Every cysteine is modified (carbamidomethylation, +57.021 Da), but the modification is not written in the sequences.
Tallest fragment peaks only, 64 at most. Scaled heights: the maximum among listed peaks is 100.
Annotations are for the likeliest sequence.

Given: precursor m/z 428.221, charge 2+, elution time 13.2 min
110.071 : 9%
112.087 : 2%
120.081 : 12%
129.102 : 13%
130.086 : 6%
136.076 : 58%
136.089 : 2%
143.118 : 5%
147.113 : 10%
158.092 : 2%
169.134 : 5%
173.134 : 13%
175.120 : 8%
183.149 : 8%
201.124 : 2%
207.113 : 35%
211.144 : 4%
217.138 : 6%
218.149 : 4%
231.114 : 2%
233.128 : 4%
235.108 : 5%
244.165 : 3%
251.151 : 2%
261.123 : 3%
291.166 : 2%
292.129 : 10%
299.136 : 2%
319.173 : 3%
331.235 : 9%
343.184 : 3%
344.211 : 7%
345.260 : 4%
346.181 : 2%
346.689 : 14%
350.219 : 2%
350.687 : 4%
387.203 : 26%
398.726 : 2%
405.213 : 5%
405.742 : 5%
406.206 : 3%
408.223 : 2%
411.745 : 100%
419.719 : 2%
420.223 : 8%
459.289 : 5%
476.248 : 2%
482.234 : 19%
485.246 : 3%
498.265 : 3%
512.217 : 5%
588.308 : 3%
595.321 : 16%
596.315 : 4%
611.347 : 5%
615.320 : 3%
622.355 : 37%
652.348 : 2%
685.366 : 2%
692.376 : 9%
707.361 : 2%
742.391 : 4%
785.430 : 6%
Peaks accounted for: imm. R-NH3 112.087; imm. Y 136.076; y1-NH3+ 158.092; y1+ 175.120; a2+ 233.128; b2+ 261.123; y3+ 319.173; y6++ 346.689; y4+ 482.234; y5+ 595.321; y6+ 692.376
First choice: YPIYSGR [0.95]
Modifications: none | Monoisotopic mass: 854.4287 Da | Matched intensity: 24% | Bonds covered: 5 of 6 | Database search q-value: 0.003

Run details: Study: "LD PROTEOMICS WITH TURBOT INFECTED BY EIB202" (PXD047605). The sample is from Scophthalmus maximus. Sample conditions: material: liver lipid droplets; time: 48 hours post-injection; treatment: PBS injection (control). The digesting enzyme was trypsin. How were the spectra acquired? On Q Exactive HF, using HCD.